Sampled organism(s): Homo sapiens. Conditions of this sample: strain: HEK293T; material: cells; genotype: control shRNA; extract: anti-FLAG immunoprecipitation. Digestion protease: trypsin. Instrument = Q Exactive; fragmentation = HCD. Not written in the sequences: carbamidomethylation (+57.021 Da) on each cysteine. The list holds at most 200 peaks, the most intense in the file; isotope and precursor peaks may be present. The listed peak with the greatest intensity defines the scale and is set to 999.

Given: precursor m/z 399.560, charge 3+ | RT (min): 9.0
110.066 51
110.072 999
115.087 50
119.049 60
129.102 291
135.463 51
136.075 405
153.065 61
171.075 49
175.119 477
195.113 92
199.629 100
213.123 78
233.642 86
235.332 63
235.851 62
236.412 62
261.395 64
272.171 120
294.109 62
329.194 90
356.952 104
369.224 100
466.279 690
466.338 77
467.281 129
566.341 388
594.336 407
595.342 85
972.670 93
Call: RATPPAHPPPR
Chance of being right: 99%
Modifications: none
Molecular formula: C53H85N19O13
Calculated monoisotopic mass: 1195.6574 Da
Bond coverage: 6 of 10
From protein: Alpha-tubulin N-acetyltransferase 1 (ATAT1, Q5SQI0)
Species: Homo sapiens
Order not shown by the fragments: R1-T3, P4-A6
Ions assigned: 110.072 (imm H), 175.119 (y1), 195.113 (PP internal), 233.642 (y4(2+)), 272.171 (y2), 329.194 (b3), 369.224 (y3), 466.279 (y4), 467.281 (y4 isotope), 566.341 (a6), 594.336 (b6), 595.342 (b6 isotope)